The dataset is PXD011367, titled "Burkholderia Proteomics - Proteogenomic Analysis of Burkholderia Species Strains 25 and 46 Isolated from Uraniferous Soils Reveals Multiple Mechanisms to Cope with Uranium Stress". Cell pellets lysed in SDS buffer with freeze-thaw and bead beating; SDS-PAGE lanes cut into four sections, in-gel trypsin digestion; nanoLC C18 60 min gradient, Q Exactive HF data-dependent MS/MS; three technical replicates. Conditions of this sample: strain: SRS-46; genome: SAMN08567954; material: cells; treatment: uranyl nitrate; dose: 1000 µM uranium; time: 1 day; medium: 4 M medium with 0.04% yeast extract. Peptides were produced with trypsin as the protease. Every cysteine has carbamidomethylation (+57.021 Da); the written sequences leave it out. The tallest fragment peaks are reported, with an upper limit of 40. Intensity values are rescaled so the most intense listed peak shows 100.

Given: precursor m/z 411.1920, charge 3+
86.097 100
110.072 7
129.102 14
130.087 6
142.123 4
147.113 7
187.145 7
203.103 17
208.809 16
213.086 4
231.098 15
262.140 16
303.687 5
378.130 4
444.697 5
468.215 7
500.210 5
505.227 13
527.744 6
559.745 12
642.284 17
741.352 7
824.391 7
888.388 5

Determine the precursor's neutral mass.
Applying (m/z − 1.00728) × 3 yields 1230.554 Da.

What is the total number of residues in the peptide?
10 amino acid residues.

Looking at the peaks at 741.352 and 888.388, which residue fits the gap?
Spacing 147.036 -> methionine (M) with oxidation, residue mass 147.035.

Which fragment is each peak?
86.097 [imm. L/I] | 110.072 [imm. H] | 129.102 [y1-H2O] | 130.087 [y1-NH3] | 147.113 [y1] | 187.145 [a2] | 203.103 [int(TE-CO)] | 213.086 [int(TE-H2O)] | 231.098 [int(TE)] | 262.140 [y2] | 444.697 [y7++] | 500.210 [y8-H2O++] | 505.227 [y4] | 527.744 [y9-CH4SO++] | 559.745 [y9++] | 642.284 [y5] | 741.352 [y6] | 824.391 [y7-CH4SO] | 888.388 [y7]

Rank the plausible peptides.
1. ITEM[Oxidation]VHNEDK 0.99

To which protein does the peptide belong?
DNA-directed RNA polymerase subunit beta' (rpoC, A0A2S8I1R0, Burkholderia cepacia), residues 552 to 561 (shared; other genes: 1).